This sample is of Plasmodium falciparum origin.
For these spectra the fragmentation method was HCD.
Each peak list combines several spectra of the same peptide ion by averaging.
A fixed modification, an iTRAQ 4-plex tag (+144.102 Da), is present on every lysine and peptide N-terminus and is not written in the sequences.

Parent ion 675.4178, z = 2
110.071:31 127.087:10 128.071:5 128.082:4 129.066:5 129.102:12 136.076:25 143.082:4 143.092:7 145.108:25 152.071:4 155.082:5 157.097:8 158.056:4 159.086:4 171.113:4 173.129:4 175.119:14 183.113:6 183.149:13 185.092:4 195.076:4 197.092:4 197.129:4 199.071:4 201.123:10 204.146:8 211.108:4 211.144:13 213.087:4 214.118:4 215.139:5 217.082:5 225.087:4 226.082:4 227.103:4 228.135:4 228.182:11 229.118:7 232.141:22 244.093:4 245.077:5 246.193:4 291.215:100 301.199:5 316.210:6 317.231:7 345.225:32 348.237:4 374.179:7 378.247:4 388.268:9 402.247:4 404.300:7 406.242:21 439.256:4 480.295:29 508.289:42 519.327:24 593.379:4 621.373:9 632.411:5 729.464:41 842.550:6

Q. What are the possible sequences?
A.
#1 SLYLPILDK: very high, 99%

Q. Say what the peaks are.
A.
immonium Y: 136.076
intact tag: 145.108
LP-CO internal: 183.149
LD-CO internal: 201.123
a(1): 204.146
LP internal: 211.144
LD internal: 229.118
b(1): 232.141
y(1): 291.215
a(2): 317.231
b(2): 345.225
y(2): 406.242
PILD internal: 439.256
a(3): 480.295
b(3): 508.289
y(3): 519.327
a(4): 593.379
b(4): 621.373
y(4): 632.411
y(5): 729.464
y(6): 842.550